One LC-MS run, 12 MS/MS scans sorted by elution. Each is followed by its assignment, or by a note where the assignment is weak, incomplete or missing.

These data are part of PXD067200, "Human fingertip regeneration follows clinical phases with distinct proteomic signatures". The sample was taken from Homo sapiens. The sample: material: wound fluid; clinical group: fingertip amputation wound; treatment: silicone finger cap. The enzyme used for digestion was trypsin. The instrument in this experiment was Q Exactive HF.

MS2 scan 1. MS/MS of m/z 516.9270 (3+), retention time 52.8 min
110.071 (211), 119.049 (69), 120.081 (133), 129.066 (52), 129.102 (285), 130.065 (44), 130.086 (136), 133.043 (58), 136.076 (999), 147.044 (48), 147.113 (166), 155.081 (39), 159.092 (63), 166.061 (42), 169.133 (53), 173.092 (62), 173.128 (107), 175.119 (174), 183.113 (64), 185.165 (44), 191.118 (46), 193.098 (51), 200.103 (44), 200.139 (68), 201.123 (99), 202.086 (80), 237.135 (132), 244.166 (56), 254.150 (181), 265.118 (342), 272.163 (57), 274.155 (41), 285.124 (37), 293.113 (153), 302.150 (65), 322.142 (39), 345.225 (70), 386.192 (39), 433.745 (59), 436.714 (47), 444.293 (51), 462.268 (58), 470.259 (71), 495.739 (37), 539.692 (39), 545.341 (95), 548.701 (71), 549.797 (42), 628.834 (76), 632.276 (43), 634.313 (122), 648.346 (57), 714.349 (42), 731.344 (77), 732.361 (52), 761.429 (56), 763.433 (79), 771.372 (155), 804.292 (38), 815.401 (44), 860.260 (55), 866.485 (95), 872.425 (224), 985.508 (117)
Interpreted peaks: 175.119 y1+ +R, 462.268 y4+ +SSI, 634.313 y5+ +D[Carbamidomethyl], 771.372 y6+ +H, 386.192 y6++, 872.425 y7+ +T, 436.714 y7++, 985.508 y8+ +L, 549.797 y9++ +I, 628.834 y11++ +AS, 293.113 b2+ +YE, 265.118 a2+, 173.128 int. SI-CO, 183.113 int. SI-H2O, 201.123 int. SI, 254.150 int. ASI-H2O, 272.163 int. ASI, 110.071 immonium H, 136.076 immonium Y
Possible identities:
- YEASILTHD[Carbamidomethyl]SSIR, probability 70%
- another sequence or form, probability 30%
Neutral mass: 1547.759 Da

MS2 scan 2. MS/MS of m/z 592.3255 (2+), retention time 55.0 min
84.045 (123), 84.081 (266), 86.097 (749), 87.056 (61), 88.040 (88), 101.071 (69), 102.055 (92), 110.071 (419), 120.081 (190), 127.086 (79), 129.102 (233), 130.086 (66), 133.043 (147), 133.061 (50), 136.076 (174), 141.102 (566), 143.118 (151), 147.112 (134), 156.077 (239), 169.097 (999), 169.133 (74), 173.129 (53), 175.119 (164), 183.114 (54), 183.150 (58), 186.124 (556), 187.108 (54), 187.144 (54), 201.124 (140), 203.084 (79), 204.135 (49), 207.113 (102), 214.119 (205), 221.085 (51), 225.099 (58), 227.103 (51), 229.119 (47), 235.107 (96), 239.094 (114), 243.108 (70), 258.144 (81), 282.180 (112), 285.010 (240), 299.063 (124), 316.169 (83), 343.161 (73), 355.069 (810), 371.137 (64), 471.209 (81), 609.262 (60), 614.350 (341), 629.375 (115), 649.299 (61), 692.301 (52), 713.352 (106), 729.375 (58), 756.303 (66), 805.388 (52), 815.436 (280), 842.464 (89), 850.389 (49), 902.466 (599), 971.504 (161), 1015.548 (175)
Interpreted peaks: 175.119 y1+ +R, 629.375 y6+, 815.436 y8+ +GE, 902.466 y9+ +S, 1015.548 y10+ +I, 169.097 b2+ +[Delta:H(2)C(2)]-AA, 282.180 b3+ +I, 141.102 a2+, 243.108 int. NAG, 258.144 int. ISG, 84.045 immonium E-H2O, 86.097 immonium L/I, 87.056 immonium N, 102.055 immonium E
Possible identities:
- [Delta:H(2)C(2)]-AAISGENAGLVR, probability 35%
- another sequence or form, probability 65%
Neutral mass: 1182.636 Da

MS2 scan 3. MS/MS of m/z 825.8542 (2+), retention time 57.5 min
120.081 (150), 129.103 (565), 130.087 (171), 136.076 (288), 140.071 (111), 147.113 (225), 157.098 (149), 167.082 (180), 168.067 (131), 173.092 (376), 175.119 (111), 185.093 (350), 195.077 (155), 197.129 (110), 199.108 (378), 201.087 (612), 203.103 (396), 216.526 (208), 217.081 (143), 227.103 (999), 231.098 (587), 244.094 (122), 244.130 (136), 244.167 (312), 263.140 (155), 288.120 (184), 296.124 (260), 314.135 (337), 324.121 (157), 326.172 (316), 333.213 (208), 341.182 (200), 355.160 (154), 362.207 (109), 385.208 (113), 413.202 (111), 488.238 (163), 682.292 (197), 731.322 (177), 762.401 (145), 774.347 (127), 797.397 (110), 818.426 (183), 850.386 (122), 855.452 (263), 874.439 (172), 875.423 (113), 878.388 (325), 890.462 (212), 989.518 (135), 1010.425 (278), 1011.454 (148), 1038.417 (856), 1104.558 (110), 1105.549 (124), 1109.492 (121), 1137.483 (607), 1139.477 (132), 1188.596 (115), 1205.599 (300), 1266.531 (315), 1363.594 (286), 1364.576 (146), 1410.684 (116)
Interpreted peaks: 147.113 y1+ +K, 244.167 y2+ +P, 488.238 y4+ +ES[Formyl], 731.322 y6+ +NE, 878.388 y7+ +F, 1038.417 y8+ +C[Carbamidomethyl], 1137.483 y9+ +V, 1266.531 y10+ +E, 1363.594 y11+ +P, 682.292 y11++, 201.087 b2+ +AE, 288.120 b3+ +S, 129.103 y1-H2O+, 130.087 y1-NH3+, 341.182 y3-H2O+, 173.092 a2+, 296.124 int. ESP-H2O, 314.135 int. ESP, 326.172 int. PEV, 413.202 int. SPEV, 120.081 immonium F
Possible identities:
- AESPEVC[Carbamidomethyl]FNEES[Formyl]PK, probability 90%
Calculated mass: 1649.6879 Da | Share of listed intensity explained: 44% | Protein match: Afamin (AFM, P43652) | Species: Homo sapiens | Neutral mass: 1649.694 Da | Order not fixed by the main ion series: A1-E2, N9-E10, E11-S12

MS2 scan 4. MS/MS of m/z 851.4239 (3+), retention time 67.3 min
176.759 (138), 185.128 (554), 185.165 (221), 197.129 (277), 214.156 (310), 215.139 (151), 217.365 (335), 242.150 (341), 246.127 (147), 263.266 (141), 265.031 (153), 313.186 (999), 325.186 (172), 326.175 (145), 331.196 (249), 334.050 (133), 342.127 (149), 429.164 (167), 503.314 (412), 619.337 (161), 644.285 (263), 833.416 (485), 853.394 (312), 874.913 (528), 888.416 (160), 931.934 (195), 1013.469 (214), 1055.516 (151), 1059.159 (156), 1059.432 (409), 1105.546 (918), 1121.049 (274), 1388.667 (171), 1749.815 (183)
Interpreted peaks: 503.314 y5+, 1105.546 y10+, 874.913 y16++, 931.934 y17++ +N, 1013.469 y18++ +Y, 185.128 b2+ +AI, 313.186 b3+ +Q, 342.127 int. PDE, 644.285 int. PDESSK
Possible identities:
- AIQLTYNPDESSKP[Oxidation]NM[Oxidation]IDAATLK, probability 35%
- another sequence or form, probability 65%
Neutral mass: 2551.250 Da

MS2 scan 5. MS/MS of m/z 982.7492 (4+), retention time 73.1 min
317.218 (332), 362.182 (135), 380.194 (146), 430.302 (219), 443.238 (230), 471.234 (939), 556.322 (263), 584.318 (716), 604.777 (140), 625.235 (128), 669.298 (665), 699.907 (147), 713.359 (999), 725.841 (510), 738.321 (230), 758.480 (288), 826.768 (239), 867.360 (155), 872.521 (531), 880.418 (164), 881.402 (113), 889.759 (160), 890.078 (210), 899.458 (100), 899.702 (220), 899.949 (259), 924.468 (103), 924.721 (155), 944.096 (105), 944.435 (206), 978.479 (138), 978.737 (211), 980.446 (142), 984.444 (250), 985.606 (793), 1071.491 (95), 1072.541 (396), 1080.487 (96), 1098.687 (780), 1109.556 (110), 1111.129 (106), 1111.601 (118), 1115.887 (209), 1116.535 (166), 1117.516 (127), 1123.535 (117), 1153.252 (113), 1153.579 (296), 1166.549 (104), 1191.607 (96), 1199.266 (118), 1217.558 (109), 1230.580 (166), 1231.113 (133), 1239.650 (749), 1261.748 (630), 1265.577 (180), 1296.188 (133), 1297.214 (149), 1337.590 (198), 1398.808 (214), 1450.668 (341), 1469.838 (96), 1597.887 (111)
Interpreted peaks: none
Possible identities: no confident match
Neutral mass: 3926.968 Da

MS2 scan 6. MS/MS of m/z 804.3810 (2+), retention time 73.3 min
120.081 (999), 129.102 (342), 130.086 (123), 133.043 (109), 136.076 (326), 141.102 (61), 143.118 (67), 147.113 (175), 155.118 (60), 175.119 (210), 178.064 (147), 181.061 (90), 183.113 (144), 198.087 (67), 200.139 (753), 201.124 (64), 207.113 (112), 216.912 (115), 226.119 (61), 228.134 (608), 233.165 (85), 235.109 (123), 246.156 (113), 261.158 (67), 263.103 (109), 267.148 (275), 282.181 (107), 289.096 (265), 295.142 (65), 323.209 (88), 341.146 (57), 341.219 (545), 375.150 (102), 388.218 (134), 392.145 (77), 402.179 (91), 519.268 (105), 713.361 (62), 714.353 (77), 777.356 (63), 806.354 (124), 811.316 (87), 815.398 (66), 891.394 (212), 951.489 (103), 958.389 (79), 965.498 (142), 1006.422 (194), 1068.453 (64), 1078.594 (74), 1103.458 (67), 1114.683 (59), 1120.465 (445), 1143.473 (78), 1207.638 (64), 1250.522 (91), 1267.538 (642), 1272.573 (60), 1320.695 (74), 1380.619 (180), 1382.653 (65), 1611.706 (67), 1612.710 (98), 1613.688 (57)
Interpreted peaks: 175.119 y1+ +R, 246.156 y2+ +A, 519.268 y4+ +C[Carbamidomethyl]L, 777.356 y6+ +T[Formyl]E, 891.394 y7+ +N, 1006.422 y8+ +D, 1120.465 y9+ +N, 1267.538 y10+ +F, 1380.619 y11+ +L, 228.134 b2+ +NL, 341.219 b3+ +L, 1250.522 y10-NH3+, 323.209 b3-H2O+, 200.139 a2+, 233.165 int. LF-CO, 261.158 int. LF, 120.081 immonium F, 133.043 immonium C(cam)
Possible identities:
- NLLFNDNT[Formyl]EC[Carbamidomethyl]LAR, probability 90%
Calculated mass: 1606.7410 Da | Share of listed intensity explained: 53% | Protein match: Lactotransferrin (LTF, P02788) | Species: Homo sapiens | Neutral mass: 1606.747 Da | Order not fixed by the main ion series: N1-L2, T8-E9, C10-L11

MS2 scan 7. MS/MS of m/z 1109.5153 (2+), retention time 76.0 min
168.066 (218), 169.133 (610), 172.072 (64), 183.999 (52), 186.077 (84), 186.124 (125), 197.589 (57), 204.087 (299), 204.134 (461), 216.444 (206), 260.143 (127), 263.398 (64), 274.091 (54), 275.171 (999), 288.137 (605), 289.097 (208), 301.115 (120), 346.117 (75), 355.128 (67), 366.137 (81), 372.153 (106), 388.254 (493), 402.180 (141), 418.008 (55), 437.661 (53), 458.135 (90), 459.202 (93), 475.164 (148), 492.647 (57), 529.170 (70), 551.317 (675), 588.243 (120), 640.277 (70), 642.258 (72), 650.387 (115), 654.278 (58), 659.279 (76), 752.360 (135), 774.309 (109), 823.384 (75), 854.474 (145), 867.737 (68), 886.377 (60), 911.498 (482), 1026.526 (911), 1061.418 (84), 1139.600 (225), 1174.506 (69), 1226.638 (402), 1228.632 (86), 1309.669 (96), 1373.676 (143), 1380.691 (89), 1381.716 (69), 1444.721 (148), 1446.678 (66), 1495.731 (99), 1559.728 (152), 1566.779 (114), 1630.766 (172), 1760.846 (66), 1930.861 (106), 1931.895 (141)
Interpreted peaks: 204.134 y2+ +GK, 275.171 y3+ +A, 388.254 y4+ +I, 551.317 y5+ +Y, 650.387 y6+ +V, 854.474 y8+ +GF, 911.498 y9+ +G, 1026.526 y10+ +D, 1139.600 y11+ +L, 1226.638 y12+ +S, 1373.676 y13+ +M[Oxidation], 1444.721 y14+ +A, 1559.728 y15+ +D, 1630.766 y16+ +A, 1930.861 y19+ +NGE, 288.137 b2+ +[Carbamyl]-IM, 402.180 b3+ +N, 459.202 b4+ +G, 588.243 b5+ +E, 659.279 b6+ +A, 774.309 b7+ +D, 186.124 y2-H2O+, 1309.669 y13-CH4SO+, 1495.731 y15-CH4SO+, 1566.779 y16-CH4SO+, 642.258 b6-NH3+, 260.143 a2+, 172.072 int. NG, 301.115 int. NGE, 372.153 int. NGEA
Possible identities:
- [Carbamyl]-IMNGEADAM[Oxidation]SLDGGFVYIAGK, probability 70%
- another sequence or form, probability 30%
Neutral mass: 2217.016 Da

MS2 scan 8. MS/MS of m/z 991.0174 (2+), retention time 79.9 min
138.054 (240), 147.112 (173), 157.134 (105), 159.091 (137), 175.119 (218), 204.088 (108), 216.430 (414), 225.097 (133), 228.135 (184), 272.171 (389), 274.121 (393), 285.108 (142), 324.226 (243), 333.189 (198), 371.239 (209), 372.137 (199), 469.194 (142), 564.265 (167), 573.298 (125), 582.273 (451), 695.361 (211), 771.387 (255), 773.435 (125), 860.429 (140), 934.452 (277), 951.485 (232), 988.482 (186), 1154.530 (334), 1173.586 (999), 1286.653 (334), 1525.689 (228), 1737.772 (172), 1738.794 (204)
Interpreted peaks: 175.119 y1+ +R, 272.171 y2+ +P, 371.239 y3+ +V, 573.298 y5+ +SD, 1173.586 y11+, 1286.653 y12+ +I, 285.108 b2+ +[Delta:H(2)C(2)]-EE, 372.137 b3+ +S, 469.194 b4+ +P, 582.273 b5+ +L, 695.361 b6+ +L, 564.265 b5-H2O+, 324.226 int. PLL
Possible identities:
- [Delta:H(2)C(2)]-EESPLLIGQQSTVSDVPR, probability 90%
Calculated mass: 1980.0164 Da | Share of listed intensity explained: 47% | Protein match: Fibronectin (FN1, P02751) | Species: Homo sapiens | Neutral mass: 1980.020 Da | Order not fixed by the main ion series: E1-E2, G8-V13, S14-D15

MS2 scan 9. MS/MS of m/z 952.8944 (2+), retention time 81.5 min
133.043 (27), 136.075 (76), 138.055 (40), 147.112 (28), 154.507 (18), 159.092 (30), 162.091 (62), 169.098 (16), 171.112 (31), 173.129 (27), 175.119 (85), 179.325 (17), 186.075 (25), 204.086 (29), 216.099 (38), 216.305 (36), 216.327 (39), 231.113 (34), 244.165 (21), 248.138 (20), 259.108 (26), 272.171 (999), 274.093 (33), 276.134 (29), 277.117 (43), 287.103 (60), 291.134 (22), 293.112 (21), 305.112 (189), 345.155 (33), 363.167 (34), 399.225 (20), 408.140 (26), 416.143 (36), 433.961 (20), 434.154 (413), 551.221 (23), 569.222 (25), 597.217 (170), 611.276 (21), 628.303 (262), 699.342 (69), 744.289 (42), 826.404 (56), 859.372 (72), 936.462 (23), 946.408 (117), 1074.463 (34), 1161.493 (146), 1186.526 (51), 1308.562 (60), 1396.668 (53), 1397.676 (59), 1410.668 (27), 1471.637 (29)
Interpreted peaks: 175.119 y1+ +R, 272.171 y2+ +P, 628.303 y6+, 699.342 y7+ +A, 859.372 y8+ +C[Carbamidomethyl], 946.408 y9+ +S, 1074.463 y10+ +Q, 1161.493 y11+ +S, 1308.562 y12+ +F, 1471.637 y13+ +Y, 305.112 b2+ +[Acetyl]-FD, 434.154 b3+ +E, 597.217 b4+ +Y, 744.289 b5+ +F, 611.276 y6-NH3+, 287.103 b2-H2O+, 416.143 b3-H2O+, 162.091 a1+, 277.117 a2+, 569.222 a4+, 169.098 int. AP, 216.099 int. SQ, 293.112 int. EY, 345.155 int. FSQ-H2O, 363.167 int. FSQ, 408.140 int. DEY, 133.043 immonium C(cam), 136.075 immonium Y
Possible identities:
- [Acetyl]-FDEYFSQSC[Carbamidomethyl]APGSDPR, probability 85%
- another sequence or form, probability 15%
Calculated mass: 1903.7683 Da | Share of listed intensity explained: 79% | Protein match: Lactotransferrin (LTF, P02788) | Species: Homo sapiens | Neutral mass: 1903.774 Da | Order not fixed by the main ion series: F1-D2, P11-D14

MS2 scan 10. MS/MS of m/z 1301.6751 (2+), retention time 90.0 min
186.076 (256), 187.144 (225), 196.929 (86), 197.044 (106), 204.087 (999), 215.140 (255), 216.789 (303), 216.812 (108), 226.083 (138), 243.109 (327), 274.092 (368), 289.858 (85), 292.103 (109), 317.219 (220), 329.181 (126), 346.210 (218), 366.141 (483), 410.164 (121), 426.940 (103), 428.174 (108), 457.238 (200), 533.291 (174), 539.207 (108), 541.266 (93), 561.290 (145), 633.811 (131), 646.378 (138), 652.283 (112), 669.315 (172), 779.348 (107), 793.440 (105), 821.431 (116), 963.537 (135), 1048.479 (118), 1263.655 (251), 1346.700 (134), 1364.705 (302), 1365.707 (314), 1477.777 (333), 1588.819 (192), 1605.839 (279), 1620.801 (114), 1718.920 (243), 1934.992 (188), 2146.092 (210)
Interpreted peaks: 317.219 y3+ +GLK, 533.291 y5+ +SE, 646.378 y6+ +L, 793.440 y7+ +F, 963.537 y9+ +GL, 1263.655 y12+ +T[Formyl]GN, 1364.705 y13+ +T, 1477.777 y14+ +L, 1605.839 y15+ +Q, 1718.920 y16+ +L, 2146.092 y20+, 215.140 b2+ +TL, 329.181 b3+ +N, 457.238 b4+ +Q, 669.315 b6+ +PD, 1346.700 y13-H2O+, 1588.819 y15-NH3+, 652.283 b6-NH3+, 187.144 a2+, 243.109 int. NQ, 428.174 int. QPDS, 1365.707 y13+ isotope
Possible identities:
- TLNQPDSQLQLTT[Formyl]GNGLFLSEGLK, probability 85%
- another sequence or form, probability 15%
Calculated mass: 2601.3286 Da | Share of listed intensity explained: 50% | Protein match: Alpha-1-antitrypsin (SERPINA1, P01009) | Species: Homo sapiens | Neutral mass: 2601.336 Da | Order not fixed by the main ion series: T1-L2, P5-D6, S7-Q8, T13-N15, G16-L17, S20-E21, G22-K24

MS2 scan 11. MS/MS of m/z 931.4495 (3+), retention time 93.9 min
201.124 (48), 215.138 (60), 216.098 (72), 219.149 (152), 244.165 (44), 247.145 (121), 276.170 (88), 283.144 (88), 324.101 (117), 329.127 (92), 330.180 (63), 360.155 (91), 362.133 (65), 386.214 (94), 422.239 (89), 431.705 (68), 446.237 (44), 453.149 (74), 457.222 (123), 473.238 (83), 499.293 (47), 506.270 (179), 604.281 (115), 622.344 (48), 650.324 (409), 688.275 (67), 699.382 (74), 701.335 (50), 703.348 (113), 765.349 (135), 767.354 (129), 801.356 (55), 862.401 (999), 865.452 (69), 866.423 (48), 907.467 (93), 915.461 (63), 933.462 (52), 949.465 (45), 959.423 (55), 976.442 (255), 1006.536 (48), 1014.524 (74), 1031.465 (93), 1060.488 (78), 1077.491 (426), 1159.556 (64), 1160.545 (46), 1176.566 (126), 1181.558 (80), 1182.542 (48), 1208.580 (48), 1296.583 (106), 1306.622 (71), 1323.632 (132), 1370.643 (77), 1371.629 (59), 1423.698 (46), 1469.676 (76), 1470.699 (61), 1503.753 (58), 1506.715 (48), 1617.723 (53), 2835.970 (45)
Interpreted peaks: 506.270 y4+, 650.324 y6+ +GS, 765.349 y7+ +D, 862.401 y8+ +P, 431.705 y8++, 976.442 y9+ +N, 1077.491 y10+ +T, 1176.566 y11+ +V, 1323.632 y12+ +F, 767.354 b6+, 1469.676 b12+, 959.423 y9-NH3+, 703.348 y13-NH3++, 201.124 int. VT, 216.098 int. TN, 219.149 int. VF-CO, 247.145 int. VF, 276.170 int. FK, 360.155 int. PFD, 473.238 int. PFDL, 604.281 int. PFDLM
Possible identities:
- [Carbamyl]-YFKPGMPFDLMVFVTNPDGSPAYR, probability 30%
- YFK[Carbamyl]PGMPFDLMVFVTNPDGSPAYR, probability 10%
- another sequence or form, probability 60%
The site of the modification is ambiguous.
Neutral mass: 2791.327 Da

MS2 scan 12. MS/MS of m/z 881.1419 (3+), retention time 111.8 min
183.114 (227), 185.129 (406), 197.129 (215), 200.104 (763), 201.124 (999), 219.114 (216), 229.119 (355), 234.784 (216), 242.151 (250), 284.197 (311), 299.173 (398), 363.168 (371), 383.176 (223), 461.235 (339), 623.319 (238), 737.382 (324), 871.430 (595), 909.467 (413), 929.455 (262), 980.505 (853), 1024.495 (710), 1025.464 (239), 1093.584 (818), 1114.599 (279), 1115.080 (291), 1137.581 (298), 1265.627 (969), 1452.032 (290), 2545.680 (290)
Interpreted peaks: 461.235 y5+, 737.382 y7+ +LY, 1024.495 y10+ +DTA, 1137.581 y11+ +L, 1265.627 y13+ +GA, 909.467 b8+, 980.505 b9+ +A, 1093.584 b10+ +L, 200.104 int. AAG, 242.151 int. ALG, 284.197 int. ALV, 363.168 int. YAAG
Possible identities:
- LHLETDSLALVALGALDTALYAAGS[Formyl]K, probability 35%
- another sequence or form, probability 65%
Neutral mass: 2640.404 Da